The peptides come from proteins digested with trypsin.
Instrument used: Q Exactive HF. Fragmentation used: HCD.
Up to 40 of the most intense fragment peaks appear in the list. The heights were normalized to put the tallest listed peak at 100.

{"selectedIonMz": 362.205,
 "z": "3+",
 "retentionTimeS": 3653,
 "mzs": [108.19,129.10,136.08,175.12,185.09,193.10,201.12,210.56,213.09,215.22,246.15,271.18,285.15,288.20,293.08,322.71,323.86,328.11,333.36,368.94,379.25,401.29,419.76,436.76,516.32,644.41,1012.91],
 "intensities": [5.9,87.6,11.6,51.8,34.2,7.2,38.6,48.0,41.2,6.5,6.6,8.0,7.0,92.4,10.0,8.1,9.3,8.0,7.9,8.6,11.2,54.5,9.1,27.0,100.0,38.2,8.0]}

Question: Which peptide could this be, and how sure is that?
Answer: DPVKEDLLR - very likely; or DPVEKDLLR - long shot

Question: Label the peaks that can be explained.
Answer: y1 = 175.12 | a2 = 185.09 | b2 = 213.09 | y2-NH3 = 271.18 | b5++ = 285.15 | y2 = 288.20 | y8+++ = 323.86 | y3 = 401.29 | y7++ = 436.76 | y4 = 516.32